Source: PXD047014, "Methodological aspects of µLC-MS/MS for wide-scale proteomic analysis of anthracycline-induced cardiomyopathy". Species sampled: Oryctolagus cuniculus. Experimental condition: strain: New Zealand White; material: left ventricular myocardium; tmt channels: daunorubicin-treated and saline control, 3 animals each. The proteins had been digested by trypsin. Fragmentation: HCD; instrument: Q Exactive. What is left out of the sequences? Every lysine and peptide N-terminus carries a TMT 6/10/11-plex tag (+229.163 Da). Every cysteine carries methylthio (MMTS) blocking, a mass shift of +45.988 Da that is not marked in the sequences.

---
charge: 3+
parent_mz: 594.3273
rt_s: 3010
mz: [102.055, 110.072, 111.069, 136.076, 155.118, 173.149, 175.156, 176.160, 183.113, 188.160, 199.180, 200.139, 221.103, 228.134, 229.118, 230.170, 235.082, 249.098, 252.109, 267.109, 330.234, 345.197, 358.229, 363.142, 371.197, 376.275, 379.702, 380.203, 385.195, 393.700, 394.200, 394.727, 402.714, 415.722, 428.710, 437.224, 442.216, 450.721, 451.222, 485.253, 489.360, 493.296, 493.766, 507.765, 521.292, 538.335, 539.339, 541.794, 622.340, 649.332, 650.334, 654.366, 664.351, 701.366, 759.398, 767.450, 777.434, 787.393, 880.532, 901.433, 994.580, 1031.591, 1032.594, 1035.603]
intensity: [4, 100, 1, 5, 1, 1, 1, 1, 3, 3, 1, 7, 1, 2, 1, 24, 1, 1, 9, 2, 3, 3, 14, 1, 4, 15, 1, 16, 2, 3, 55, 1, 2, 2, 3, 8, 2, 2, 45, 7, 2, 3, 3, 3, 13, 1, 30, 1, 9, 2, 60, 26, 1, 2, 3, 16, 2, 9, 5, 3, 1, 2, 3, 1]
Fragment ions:
m/z 376.275: y1+
m/z 539.339: y2+
m/z 654.366: y3+
m/z 767.450: y4+
m/z 880.532: y5+
m/z 994.580: y6+
m/z 358.229: b1+
m/z 521.292: b2+
m/z 650.334: b3+
m/z 787.393: b4+
m/z 394.200: b4++
m/z 901.433: b5+
m/z 451.222: b5++
m/z 507.765: b6++
m/z 385.195: b4-H2O++
m/z 442.216: b5-H2O++
m/z 330.234: a1+
m/z 493.296: a2+
m/z 622.340: a3+
m/z 759.398: a4+
m/z 200.139: internal-NI-CO
m/z 228.134: internal-NI
m/z 229.118: internal-IN[Deamidated]
m/z 249.098: internal-EH-H2O
m/z 252.109: internal-HN
m/z 267.109: internal-EH
m/z 102.055: immonium E
m/z 110.072: immonium H
m/z 136.076: immonium Y
m/z 230.170: cleaved tag
Sequences that fit:
#1 QYEHNIIN[Deamidated]YK (0.99)
Modified residues: deamidation on N8; Theoretical neutral mass: 1779.9561 Da; Share of listed intensity explained: 84%; Cleavages seen: 9 of 9; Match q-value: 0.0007; From protein: F-actin cross-linking protein (ACTN2, G1TEM1); Neutral mass: 1779.960 Da; Residues the ladder does not order: none